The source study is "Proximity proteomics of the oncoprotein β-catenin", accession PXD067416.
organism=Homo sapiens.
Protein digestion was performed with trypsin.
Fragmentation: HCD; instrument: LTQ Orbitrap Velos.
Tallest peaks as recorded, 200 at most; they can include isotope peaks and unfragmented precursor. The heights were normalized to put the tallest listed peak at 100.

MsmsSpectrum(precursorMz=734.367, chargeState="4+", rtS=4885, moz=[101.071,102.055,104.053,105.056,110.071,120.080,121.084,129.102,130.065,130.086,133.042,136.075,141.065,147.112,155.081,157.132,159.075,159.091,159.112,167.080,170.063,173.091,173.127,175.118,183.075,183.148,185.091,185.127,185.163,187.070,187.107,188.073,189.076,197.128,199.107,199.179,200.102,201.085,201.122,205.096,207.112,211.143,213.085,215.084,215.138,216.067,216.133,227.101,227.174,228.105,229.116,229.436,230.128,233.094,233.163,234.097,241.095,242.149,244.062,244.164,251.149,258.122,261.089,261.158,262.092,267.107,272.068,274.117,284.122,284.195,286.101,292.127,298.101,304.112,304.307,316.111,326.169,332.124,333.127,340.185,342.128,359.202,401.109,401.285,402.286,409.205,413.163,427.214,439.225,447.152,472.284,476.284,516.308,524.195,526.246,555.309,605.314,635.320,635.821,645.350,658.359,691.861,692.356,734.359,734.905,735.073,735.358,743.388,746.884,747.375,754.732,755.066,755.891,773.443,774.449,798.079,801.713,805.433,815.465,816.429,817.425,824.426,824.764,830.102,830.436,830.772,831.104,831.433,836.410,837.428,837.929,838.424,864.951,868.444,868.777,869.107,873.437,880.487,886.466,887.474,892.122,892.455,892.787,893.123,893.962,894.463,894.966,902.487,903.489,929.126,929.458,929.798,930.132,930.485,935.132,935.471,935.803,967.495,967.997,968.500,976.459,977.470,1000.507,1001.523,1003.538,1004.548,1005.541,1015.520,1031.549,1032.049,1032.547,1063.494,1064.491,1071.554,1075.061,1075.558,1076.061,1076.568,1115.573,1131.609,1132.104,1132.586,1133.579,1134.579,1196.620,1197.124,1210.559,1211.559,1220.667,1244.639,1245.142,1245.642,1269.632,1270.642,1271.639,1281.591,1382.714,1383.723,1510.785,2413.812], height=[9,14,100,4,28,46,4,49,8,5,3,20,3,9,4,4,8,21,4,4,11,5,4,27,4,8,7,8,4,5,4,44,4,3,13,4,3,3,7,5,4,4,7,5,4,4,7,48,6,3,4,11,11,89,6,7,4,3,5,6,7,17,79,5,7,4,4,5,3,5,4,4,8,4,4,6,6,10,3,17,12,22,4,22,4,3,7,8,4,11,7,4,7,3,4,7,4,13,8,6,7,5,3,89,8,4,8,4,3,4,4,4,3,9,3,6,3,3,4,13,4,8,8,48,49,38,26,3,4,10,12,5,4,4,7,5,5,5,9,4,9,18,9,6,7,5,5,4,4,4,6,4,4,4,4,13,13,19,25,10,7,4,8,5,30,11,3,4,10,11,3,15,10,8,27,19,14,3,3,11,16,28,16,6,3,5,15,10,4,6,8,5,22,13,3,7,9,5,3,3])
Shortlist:
#1 MEADPELSKFLYQLHETEKEDLIR [near certain, 99%]
Elemental formula: C130H204N32O43S; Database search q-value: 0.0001; Measured neutral mass: 2933.439 Da; Order not shown by the fragments: P5-E6
Explained peaks:
m/z 175.118: y1
m/z 401.285: y3
m/z 516.308: y4
m/z 645.350: y5
m/z 773.443: y6
m/z 902.487: y7
m/z 1003.538: y8
m/z 1132.586: y9
m/z 1269.632: y10
m/z 635.320: y10^2
m/z 1382.714: y11
m/z 691.861: y11^2
m/z 1510.785: y12
m/z 755.891: y12^2
m/z 837.428: y13^2
m/z 893.962: y14^2
m/z 967.495: y15^2
m/z 1031.549: y16^2
m/z 1075.061: y17^2
m/z 1131.609: y18^2
m/z 754.732: y18^3
m/z 1244.639: y20^2
m/z 830.102: y20^3
m/z 868.444: y21^3
m/z 892.122: y22^3
m/z 935.132: y23^3
m/z 261.089: b2
m/z 332.124: b3
m/z 447.152: b4
m/z 746.884: y12-18^2
m/z 747.375: y12-17^2
m/z 233.094: a2
m/z 734.359: p^4
m/z 159.075: internal AD-28
m/z 173.091: internal EA-28
m/z 173.127: internal LS-28
m/z 183.075: internal EA-18
m/z 185.091: internal DP-28
m/z 187.070: internal AD
m/z 199.107: internal PE-28
m/z 199.179: internal LI-28
m/z 201.085: internal EA
m/z 201.122: internal LS
m/z 213.085: internal DP
m/z 216.133: internal SK
m/z 227.101: internal PE
m/z 227.174: internal LI
m/z 229.116: internal DL
m/z 233.163: internal FL-28
m/z 242.149: internal QL
m/z 251.149: internal LH
m/z 261.158: internal FL
m/z 267.107: internal HE
m/z 284.122: internal ADP
m/z 292.127: internal YQ
m/z 298.101: internal EAD-18
m/z 316.111: internal EAD
m/z 340.185: internal PEL
m/z 342.128: internal DPE
m/z 413.163: internal EADP
m/z 427.214: internal PELS
m/z 476.284: internal LSKF
m/z 555.309: internal PELSK
m/z 101.071: imm Q
m/z 102.055: imm E
m/z 104.053: imm M
m/z 110.071: imm H
m/z 120.080: imm F
m/z 136.075: imm Y
m/z 105.056: imm M 13C
m/z 121.084: imm F 13C
m/z 228.105: internal PE 13C
m/z 234.097: a2 13C
m/z 262.092: b2 13C
m/z 333.127: b3 13C
m/z 402.286: y3 13C
m/z 635.821: y10^2 13C
m/z 692.356: y11^2 13C
m/z 755.066: y18^3 13C
m/z 774.449: y6 13C
m/z 830.436: y20^3 13C
m/z 830.772: y20^3 13C2
m/z 831.104: y20^3 13C3
m/z 837.929: y13^2 13C
m/z 838.424: y13^2 13C2
m/z 868.777: y21^3 13C
m/z 869.107: y21^3 13C2
m/z 892.455: y22^3 13C
m/z 892.787: y22^3 13C2
m/z 893.123: y22^3 13C3
m/z 894.463: y14^2 13C
m/z 894.966: y14^2 13C2
m/z 903.489: y7 13C
m/z 967.997: y15^2 13C
m/z 968.500: y15^2 13C2
m/z 1004.548: y8 13C
m/z 1005.541: y8 13C2
m/z 1032.049: y16^2 13C
m/z 1032.547: y16^2 13C2
m/z 1075.558: y17^2 13C
m/z 1076.061: y17^2 13C2
m/z 1076.568: y17^2 13C3
m/z 1132.104: y18^2 13C
m/z 1133.579: y9 13C
m/z 1134.579: y9 13C2
m/z 1245.142: y20^2 13C
m/z 1245.642: y20^2 13C2
m/z 1270.642: y10 13C
m/z 1271.639: y10 13C2
m/z 1383.723: y11 13C